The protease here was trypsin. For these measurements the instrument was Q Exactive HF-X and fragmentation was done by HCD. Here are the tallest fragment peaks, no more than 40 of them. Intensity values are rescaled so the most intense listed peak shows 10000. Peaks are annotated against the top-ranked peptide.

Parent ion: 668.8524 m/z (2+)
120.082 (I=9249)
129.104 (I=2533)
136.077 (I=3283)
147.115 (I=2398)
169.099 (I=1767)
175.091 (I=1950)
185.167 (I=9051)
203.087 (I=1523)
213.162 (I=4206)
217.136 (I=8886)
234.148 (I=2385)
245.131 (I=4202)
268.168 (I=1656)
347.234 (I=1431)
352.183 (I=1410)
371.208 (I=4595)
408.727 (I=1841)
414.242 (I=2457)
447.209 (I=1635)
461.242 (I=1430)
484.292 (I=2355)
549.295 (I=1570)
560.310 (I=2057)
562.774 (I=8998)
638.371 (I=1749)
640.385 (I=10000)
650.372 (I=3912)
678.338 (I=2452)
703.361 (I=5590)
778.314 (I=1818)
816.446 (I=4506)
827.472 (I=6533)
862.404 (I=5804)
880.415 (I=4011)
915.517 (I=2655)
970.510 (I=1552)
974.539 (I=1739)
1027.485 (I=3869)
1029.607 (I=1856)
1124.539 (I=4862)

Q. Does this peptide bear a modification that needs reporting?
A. Yes, report oxidation on W5.

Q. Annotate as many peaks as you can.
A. 147.115 y1, 234.148 y2, 347.234 y3, 549.295 y5, 678.338 y6, 880.415 y7, 1027.485 y8, 1124.539 y9, 562.774 y9++, 213.162 b2, 129.104 y1-H2O, 862.404 y7-H2O, 185.167 a2, 217.136 int PF-CO, 245.131 int PF, 447.209 int PFW[Oxidation], 778.314 int PFW[Oxidation]ESD, 120.082 imm(F)

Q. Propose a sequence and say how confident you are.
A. VLPFW[Oxidation]ESDISK [fairly confident]

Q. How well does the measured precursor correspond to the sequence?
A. theoretical_mz=668.8428; error=+14.3 ppm.

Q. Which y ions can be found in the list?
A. y1, y2, y3, y5, y6, y7, y8 and y9.